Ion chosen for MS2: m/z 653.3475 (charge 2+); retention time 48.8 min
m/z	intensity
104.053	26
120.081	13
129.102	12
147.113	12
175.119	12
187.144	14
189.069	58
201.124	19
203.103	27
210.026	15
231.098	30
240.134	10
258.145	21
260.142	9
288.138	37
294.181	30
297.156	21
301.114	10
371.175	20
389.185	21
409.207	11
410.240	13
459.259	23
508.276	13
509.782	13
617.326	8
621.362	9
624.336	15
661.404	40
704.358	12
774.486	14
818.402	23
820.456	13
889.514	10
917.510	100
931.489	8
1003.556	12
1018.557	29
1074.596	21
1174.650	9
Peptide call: MGVTPAQIVDFK (0.99)
Theoretical neutral mass: 1304.6799 Da
Mass error: +0.5 ppm
Intensity explained: 68%
Bond coverage: 10 of 11
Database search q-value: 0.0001
From protein: DNA polymerase I (polA, Q55971)
Measured neutral mass: 1304.680 Da
Order not fixed by the main ion series: A6-Q7
Matched peaks:
104.053  imm. M
120.081  imm. F
129.102  y1-18
147.113  y1
189.069  b2
201.124  int. VT
240.134  int. GVT-18
258.145  int. GVT
260.142  a3
288.138  b3
294.181  y2
297.156  int. PAQ
371.175  b4-18
389.185  b4
409.207  y3
410.240  int. PAQI
459.259  y8^2+
508.276  y4
509.782  y9^2+
621.362  y5
624.336  int. PAQIVD
820.456  y7
917.510  y8
1018.557  y9
1174.650  y11
Probably mixed in: TEANDLPYLLR (2+, m/z 652.85): y1 175.119, b2 231.098, y5 661.404, y6 774.486, y7 889.514, y8 1003.556, y9 1074.596

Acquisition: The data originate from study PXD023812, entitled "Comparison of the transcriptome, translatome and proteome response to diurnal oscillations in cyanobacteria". Sample organism: Synechocystis sp. PCC 6803 substr. GT-I. Sample details: strain: PCC 6803 substrain GT-I; material: cells; medium: BG-11; setting: turbidostat photobioreactor, artificial day-night light regime, 7% CO2. The protease used was trypsin. MS instrument: Q Exactive HF | fragmentation: HCD.